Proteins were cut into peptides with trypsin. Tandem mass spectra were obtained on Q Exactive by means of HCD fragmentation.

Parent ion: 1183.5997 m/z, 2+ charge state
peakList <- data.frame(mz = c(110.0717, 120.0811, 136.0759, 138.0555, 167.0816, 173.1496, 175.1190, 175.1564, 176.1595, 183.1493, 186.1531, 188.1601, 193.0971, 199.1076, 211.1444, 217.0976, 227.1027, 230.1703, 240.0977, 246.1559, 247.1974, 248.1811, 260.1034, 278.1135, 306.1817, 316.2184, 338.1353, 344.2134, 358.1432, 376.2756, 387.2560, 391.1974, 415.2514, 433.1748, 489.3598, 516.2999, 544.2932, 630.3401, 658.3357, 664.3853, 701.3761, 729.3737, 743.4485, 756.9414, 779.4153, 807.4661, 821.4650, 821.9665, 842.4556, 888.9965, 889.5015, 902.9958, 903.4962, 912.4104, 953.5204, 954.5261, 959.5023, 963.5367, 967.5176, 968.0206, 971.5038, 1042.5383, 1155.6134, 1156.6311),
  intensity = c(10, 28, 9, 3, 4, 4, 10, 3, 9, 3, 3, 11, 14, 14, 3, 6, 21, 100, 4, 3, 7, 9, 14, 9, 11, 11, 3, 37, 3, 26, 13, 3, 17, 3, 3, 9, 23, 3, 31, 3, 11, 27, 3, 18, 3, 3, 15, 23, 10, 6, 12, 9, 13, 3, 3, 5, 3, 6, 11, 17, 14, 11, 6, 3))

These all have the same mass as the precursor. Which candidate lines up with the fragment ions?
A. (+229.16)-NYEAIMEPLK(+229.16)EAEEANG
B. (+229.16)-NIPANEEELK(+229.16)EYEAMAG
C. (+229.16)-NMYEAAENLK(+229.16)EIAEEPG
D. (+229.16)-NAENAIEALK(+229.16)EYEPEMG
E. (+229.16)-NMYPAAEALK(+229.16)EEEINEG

Which one? D, (+229.16)-NAENAIEALK(+229.16)EYEPEMG. Compare the matched b and y ions: 2 for A, 2 for B, 2 for C, 14 for D and 2 for E.

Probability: 99%
Fragment assignments: 136.0759 imm Y | 230.1703 cleaved tag | 316.2184 a1 | 344.2134 b1 | 358.1432 int. PEM | 387.2560 a2 | 415.2514 b2 | 433.1748 y4 | 516.2999 a3 | 544.2932 b3 | 630.3401 a4 | 658.3357 b4 | 701.3761 a5 | 729.3737 b5 | 756.9414 b10++ | 779.4153 int. K(+229.16)EYE | 821.4650 b11++ | 821.9665 b11++ isotope | 842.4556 b6 | 902.9958 b12++ | 903.4962 b12++ isotope | 967.5176 b13++ | 968.0206 b13++ isotope | 971.5038 b7 | 1042.5383 b8 | 1155.6134 b9